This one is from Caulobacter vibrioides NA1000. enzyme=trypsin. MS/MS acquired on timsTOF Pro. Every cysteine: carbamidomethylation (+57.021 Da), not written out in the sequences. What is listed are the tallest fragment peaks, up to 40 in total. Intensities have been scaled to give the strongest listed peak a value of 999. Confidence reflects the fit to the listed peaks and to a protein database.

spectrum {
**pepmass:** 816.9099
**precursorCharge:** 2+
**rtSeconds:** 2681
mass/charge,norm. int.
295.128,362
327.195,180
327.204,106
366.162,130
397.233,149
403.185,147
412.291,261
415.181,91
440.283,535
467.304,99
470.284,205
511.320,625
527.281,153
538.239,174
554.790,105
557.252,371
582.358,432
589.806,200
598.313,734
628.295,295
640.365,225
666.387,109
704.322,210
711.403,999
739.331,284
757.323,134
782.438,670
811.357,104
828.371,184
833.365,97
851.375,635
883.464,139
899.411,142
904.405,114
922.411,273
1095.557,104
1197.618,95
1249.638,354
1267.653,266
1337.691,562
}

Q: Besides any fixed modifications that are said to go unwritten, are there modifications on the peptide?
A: Negative.

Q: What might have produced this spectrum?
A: AALALAAEAPSETAAFE - 0.99

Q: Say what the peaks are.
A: 295.128 -> y(2), 366.162 -> y(3), 851.375 -> y(8), 922.411 -> y(9), 327.204 -> b(4), 440.283 -> b(5), 511.320 -> b(6), 582.358 -> b(7), 711.403 -> b(8), 782.438 -> b(9), 1095.557 -> b(12), 1267.653 -> b(14), 833.365 -> y(8)-H2O, 904.405 -> y(9)-H2O, 1249.638 -> b(14)-H2O, 412.291 -> a(5), 415.181 -> internal PSET, 557.252 -> internal PSETAA

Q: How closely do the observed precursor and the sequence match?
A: The error is +0.6 ppm relative to the theoretical m/z of 816.9094.

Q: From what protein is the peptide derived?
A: Thioredoxin (CCNA_00109, A0A0H3C5Z7), residues 204 to 220.